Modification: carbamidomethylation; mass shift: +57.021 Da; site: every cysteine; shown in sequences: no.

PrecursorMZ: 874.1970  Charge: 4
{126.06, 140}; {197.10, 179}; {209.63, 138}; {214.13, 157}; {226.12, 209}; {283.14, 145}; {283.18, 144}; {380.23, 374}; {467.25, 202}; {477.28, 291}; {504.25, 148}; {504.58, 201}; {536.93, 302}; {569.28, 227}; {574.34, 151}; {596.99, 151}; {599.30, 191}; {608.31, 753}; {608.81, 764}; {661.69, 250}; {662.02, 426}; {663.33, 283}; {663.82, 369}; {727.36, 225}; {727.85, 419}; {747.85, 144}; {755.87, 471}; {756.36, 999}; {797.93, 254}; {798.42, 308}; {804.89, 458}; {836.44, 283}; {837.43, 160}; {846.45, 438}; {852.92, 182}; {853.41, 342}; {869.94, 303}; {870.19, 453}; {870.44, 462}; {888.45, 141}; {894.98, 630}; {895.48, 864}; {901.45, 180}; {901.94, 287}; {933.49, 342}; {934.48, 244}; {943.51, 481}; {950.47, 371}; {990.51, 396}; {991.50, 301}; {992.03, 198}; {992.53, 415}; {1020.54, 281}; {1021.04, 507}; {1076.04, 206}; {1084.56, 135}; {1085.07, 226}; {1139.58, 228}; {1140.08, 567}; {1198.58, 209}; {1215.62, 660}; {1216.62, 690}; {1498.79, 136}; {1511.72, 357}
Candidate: GRPQGPPQQGGHQQ[+0.9840]GPPPPPPGKPQGPPPQGGRPQ (prob. 50%); else GRPQGPPQQ[+0.9840]GGHQQGPPPPPPGKPQGPPPQGGRPQ (prob. 15%); else GRPQ[+0.9840]GPPQQGGHQQGPPPPPPGKPQGPPPQGGRPQ (prob. 10%); else GRPQGPPQ[+0.9840]QGGHQQGPPPPPPGKPQGPPPQGGRPQ (prob. 10%)
These differ only in where the modification sits.
Precursor neutral mass: 3492.759 Da
Marked peaks under the best match: 197.10 is b2-NH3+, 214.13 is b2+, 226.12 is y2-H2O+, 283.14 is PQG internal, 283.18 is PGK internal, 380.23 is PPGK internal, 467.25 is y9++, 477.28 is PPPGK internal, 504.58 is b15+++, 536.93 is b16+++, 569.28 is b17+++, 574.34 is PPPPGK internal, 596.99 is y18+++, 599.30 is b12++, 608.31 is y12++, 608.81 is y12++ isotope, 661.69 is y20+++, 662.02 is y20+++ isotope, 663.33 is b13++, 663.82 is b13++ isotope, 727.85 is b14++, 747.85 is b15-NH3++, 756.36 is b15++, 797.93 is y16++, 804.89 is b16++, 836.44 is y8+, 846.45 is y17++, 853.41 is b17++, 869.94 is p-NH3++++, 870.19 is p-NH3++++ isotope, 870.44 is p-NH3++++ 2nd isotope, 894.98 is y18++, 895.48 is y18++ isotope, 901.94 is b18++, 933.49 is y9+, 943.51 is y19++, 950.47 is b19++, 990.51 is y10+, 992.03 is y20++, 992.53 is y20++ isotope, 1020.54 is y21++, 1021.04 is y21++ isotope, 1085.07 is y22++, 1140.08 is b23++, 1215.62 is y12+, 1511.72 is b15+

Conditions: Derived from Homo sapiens. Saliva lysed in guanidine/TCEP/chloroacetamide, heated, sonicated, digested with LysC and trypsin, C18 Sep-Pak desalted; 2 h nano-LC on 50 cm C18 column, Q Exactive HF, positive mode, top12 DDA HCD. Sample details: material: stimulated saliva; extract: LysC and trypsin digest; method: nano-LC C18 reversed phase, Q Exactive HF, top12 DDA HCD. Fragmentation: HCD.